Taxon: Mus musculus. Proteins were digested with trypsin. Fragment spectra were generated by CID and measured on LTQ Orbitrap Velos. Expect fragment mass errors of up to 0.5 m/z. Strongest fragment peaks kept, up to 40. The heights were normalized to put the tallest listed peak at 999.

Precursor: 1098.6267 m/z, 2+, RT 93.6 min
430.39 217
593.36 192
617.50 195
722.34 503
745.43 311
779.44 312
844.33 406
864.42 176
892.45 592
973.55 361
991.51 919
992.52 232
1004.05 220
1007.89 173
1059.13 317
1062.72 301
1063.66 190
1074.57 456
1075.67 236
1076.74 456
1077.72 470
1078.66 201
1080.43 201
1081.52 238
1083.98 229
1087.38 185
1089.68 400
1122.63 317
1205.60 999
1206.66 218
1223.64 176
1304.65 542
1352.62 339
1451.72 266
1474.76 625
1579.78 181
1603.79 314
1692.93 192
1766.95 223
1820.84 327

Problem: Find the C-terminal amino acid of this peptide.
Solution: The residue is lysine (K).

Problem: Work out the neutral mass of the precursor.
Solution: 2195.239 Da, which is the difference m/z − 1.00728 multiplied by 2.

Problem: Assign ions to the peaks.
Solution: 617.50 (y3 +IQK(tmt)) | 745.43 (y4 +Q) | 844.33 (y5 +V) | 973.55 (y6 +E) | 1074.57 (y7 +T) | 1205.60 (y8 +M) | 1304.65 (y9 +V) | 1474.76 (y11 +GL) | 1603.79 (y12 +E) | 1766.95 (y13 +Y) | 430.39 (b2 +(tmt)-SL) | 593.36 (b3 +Y) | 722.34 (b4 +E) | 779.44 (b5 +G) | 892.45 (b6 +L) | 991.51 (b7 +V) | 1122.63 (b8 +M) | 1223.64 (b9 +T) | 1352.62 (b10 +E) | 1451.72 (b11 +V) | 1579.78 (b12 +Q) | 1692.93 (b13 +I) | 1820.84 (b14 +Q) | 864.42 (a6) | 1089.68 (parent-H2O^2) | 992.52 (b7+i) | 1075.67 (y7+i) | 1206.66 (y8+i)

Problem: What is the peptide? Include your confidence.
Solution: (tmt)-SLYEGLVMTEVQIQK(tmt)
Posterior probability: 0.99